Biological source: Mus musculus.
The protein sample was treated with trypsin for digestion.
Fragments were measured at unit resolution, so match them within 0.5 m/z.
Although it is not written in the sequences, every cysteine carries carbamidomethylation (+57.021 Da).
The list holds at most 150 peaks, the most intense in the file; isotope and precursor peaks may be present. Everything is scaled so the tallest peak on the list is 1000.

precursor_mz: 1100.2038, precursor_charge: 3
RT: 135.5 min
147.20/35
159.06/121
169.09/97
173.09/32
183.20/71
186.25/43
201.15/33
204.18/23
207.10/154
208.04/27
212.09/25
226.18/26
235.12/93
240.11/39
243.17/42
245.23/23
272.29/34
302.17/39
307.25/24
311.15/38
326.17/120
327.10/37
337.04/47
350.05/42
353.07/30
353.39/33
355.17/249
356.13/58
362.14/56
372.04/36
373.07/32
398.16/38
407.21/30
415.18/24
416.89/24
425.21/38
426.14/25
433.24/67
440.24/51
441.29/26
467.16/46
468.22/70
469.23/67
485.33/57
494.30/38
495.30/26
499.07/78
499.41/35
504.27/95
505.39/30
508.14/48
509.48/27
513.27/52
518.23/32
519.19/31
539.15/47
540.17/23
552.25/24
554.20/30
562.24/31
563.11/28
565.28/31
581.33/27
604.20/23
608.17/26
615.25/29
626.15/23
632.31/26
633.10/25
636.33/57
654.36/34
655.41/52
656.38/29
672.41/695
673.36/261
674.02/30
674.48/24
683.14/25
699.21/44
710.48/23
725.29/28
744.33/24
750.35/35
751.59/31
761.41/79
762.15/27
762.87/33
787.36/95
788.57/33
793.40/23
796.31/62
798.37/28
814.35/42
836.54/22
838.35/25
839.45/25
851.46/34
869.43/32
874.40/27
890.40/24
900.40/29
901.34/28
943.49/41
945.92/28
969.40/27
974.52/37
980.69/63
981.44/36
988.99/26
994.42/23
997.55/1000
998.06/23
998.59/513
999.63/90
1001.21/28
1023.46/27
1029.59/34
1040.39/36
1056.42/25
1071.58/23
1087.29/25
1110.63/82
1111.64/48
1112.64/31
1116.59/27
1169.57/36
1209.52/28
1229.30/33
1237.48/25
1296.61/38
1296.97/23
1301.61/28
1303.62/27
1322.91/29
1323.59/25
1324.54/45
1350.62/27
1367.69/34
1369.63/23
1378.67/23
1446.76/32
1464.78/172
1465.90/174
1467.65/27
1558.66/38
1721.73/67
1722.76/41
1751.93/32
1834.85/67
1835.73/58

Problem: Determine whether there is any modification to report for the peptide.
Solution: No modification to report.

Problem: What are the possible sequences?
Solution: YAYDGEDFIEFNKEIPAWIPLDPAAANTK
Confidence in the match: almost certain, 99%

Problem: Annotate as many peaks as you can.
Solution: 997.55 (y(10)) | 672.41 (y(7)) | 673.36 (y(7) iso1) | 1465.90 (y(14) iso1) | 1464.78 (y(14)) | 207.10 (a(2)) | 159.06 (imm. W) | 787.36 (y(8)) | 504.27 (y(5)) | 235.12 (b(2)) | 1110.63 (y(11)) | 433.24 (y(4)) | 1834.85 (b(15)) | 1721.73 (b(14)) | 796.31 (b(7)-H2O) | 1835.73 (b(15) iso1) | 362.14 (y(3)) | 513.27 (b(4)) | 1111.64 (y(11) iso1) | 699.21 (b(6)) | 814.35 (b(7)) | 1722.76 (b(14) iso1) | 398.16 (b(3)) | 1296.61 (y(12)) | 147.20 (y(1)) | 1367.69 (y(13)) | 654.36 (y(7)-H2O) | 505.39 (y(5) iso1) | 900.40 (y(9)) | 1056.42 (b(9)-H2O) | 552.25 (b(5)-H2O)

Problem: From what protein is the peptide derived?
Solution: Zinc-alpha-2-glycoprotein (Azgp1, Q64726), residues 132 to 160.

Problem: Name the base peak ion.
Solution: You are looking at y(10) at m/z 997.55, which corresponds to the last 10 residues (PLDPAAANTK), charge 1+.